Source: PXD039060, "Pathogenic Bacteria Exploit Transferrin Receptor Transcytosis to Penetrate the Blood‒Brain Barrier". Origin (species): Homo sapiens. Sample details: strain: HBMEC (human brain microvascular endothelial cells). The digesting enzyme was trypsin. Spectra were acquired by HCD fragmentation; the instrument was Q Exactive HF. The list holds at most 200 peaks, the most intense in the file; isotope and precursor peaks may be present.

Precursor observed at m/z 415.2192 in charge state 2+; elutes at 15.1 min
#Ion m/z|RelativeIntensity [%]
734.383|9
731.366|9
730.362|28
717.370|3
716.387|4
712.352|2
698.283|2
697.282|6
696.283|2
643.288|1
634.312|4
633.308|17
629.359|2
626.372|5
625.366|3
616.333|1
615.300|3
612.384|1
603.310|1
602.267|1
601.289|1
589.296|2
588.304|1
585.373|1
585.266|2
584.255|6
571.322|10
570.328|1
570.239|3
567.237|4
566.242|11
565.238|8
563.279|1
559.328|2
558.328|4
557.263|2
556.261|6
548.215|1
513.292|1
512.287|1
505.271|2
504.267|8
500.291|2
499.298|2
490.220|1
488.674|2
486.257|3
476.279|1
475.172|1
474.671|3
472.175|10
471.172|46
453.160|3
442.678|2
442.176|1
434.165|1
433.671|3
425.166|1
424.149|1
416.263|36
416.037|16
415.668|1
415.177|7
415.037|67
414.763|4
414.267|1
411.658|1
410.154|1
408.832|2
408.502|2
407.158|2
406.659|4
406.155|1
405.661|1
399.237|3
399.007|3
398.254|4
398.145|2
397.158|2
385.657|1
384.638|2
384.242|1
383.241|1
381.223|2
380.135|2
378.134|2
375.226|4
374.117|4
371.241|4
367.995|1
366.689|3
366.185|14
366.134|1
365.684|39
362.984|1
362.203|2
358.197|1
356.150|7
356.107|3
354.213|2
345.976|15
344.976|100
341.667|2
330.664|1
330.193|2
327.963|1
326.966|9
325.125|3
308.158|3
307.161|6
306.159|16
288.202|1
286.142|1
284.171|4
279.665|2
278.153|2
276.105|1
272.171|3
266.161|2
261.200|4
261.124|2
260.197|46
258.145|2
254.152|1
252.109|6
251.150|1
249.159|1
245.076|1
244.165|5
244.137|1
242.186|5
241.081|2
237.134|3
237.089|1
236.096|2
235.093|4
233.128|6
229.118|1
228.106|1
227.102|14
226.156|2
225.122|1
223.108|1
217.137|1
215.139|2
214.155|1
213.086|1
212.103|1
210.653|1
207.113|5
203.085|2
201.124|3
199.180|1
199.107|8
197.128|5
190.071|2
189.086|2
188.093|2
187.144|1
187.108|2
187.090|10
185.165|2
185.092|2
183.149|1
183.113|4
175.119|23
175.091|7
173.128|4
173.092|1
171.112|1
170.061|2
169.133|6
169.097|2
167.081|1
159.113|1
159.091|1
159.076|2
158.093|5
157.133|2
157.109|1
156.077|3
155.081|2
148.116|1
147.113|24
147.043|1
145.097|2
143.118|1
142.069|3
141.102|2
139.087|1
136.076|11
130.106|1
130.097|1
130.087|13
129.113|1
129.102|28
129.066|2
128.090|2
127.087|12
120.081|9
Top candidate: VPEEDLK
Probability correct: 99%
Elemental formula: C36H60N8O14
Mass error: +1.1 ppm
Explained intensity: 32%
Backbone bonds with an ion: 6 of 6
Protein match: T-complex protein 1 subunit eta (CCT7, Q99832)
Residues: 314-320
Annotation: 129.102 = y1-18, 130.087 = y1-17, 147.113 = y1, 148.116 = y1 iso1, 169.133 = a2, 197.128 = b2, 242.186 = y2-18, 260.197 = y2, 261.200 = y2 iso1, 308.158 = b3-18, 356.107 = int(EED-18), 358.197 = y3-17, 365.684 = y6^2, 366.185 = y6^2 iso1, 366.689 = y6^2 iso2, 374.117 = int(EED), 375.226 = y3, 471.172 = int(PEED), 472.175 = int(PEED) iso1, 486.257 = y4-18, 504.267 = y4, 505.271 = y4 iso1, 570.239 = b5, 584.255 = int(PEEDL), 615.300 = y5-18, 633.308 = y5, 634.312 = y5 iso1, 712.352 = y6-18, 730.362 = y6, 731.366 = y6 iso1